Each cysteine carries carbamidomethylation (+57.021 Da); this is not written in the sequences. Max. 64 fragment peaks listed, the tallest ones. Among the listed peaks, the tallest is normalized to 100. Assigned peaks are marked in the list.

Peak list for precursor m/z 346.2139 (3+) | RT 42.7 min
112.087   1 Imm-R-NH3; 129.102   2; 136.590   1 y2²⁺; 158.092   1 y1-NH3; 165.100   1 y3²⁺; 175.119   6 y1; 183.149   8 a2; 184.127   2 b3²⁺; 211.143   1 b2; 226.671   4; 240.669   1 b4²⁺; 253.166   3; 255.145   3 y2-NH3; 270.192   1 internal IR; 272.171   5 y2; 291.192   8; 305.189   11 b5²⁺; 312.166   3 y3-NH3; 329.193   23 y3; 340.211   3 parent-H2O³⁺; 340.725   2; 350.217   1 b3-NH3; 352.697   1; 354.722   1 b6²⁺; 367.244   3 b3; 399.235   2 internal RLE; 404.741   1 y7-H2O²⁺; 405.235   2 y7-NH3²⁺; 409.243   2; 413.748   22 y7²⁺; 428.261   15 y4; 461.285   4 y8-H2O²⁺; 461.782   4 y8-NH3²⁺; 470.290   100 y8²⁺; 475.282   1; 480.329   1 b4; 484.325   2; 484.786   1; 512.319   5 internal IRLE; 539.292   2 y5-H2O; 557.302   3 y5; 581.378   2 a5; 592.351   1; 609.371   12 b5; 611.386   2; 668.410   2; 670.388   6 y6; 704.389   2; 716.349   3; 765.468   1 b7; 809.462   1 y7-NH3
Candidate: PIRLEVGPR (secure, 99%)
Chemical formula: C46H81N15O12
Precursor error: +0.9 ppm
Bonds covered: 8 of 8
Protein: Bifunctional glutamate/proline--tRNA ligase (EPRS1, P07814)
Residues: 1364-1372
Organism: Homo sapiens
Observed mass: 1035.620 Da

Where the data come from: The sample material stems from Homo sapiens. The data were collected using HCD fragmentation.